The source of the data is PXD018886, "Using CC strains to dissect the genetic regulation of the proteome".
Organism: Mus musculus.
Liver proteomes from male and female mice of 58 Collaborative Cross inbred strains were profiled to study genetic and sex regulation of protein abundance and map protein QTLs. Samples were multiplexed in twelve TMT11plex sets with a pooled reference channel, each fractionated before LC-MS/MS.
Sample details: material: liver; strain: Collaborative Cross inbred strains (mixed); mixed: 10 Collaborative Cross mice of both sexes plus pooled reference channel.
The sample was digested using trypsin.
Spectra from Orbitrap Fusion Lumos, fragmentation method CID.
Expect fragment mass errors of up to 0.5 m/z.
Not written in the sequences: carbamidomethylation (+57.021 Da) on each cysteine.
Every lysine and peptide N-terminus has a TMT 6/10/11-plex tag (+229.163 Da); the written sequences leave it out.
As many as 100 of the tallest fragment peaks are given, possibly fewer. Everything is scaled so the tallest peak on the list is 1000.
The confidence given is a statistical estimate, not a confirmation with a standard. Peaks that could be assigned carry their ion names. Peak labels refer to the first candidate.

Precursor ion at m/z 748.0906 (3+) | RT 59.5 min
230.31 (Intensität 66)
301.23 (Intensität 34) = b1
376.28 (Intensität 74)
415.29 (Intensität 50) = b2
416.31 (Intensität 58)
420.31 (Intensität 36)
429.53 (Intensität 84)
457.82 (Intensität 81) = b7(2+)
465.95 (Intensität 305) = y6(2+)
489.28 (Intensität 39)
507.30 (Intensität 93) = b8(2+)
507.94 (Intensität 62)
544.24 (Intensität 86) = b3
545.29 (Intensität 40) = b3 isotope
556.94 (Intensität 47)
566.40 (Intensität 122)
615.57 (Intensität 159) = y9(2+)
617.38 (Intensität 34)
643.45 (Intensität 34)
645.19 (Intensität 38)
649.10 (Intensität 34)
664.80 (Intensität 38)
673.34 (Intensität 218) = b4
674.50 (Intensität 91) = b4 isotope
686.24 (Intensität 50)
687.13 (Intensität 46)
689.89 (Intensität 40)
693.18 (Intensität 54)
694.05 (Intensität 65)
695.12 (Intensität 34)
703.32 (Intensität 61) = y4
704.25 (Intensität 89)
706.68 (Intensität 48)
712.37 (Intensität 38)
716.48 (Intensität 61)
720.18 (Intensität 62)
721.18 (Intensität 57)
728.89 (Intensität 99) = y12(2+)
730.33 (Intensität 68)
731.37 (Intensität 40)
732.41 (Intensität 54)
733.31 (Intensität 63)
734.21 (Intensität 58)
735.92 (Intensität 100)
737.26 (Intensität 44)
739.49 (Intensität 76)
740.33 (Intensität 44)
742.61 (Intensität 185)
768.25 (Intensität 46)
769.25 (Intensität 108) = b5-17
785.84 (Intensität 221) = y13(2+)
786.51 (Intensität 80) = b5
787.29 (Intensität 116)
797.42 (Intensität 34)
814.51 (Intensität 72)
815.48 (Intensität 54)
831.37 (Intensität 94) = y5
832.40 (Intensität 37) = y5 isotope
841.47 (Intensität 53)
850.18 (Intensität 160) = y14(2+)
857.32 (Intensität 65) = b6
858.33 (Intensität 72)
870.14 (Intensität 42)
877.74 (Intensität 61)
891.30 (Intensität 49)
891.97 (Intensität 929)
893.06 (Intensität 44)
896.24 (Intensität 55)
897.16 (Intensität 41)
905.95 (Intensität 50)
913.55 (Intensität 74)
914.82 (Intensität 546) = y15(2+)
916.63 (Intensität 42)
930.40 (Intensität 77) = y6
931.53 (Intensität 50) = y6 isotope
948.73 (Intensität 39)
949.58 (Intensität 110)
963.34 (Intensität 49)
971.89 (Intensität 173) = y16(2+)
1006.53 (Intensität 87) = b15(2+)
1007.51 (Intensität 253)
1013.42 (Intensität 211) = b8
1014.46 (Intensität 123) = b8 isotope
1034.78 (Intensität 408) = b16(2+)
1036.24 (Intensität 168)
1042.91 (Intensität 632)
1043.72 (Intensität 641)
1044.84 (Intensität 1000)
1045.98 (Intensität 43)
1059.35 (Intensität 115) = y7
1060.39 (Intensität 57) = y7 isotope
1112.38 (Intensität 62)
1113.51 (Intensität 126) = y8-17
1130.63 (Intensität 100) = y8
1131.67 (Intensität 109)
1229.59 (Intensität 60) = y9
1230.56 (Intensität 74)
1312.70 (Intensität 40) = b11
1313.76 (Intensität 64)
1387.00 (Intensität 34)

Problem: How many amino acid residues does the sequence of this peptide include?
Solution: Length: 17 residues.

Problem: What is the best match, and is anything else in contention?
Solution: ANEELAGVVAEVQKNGR 0.99

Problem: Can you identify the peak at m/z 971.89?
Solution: The annotation at m/z 971.89 is y16(2+), which stands for the last 16 residues (NEELAGVVAEVQKNGR), charge 2+.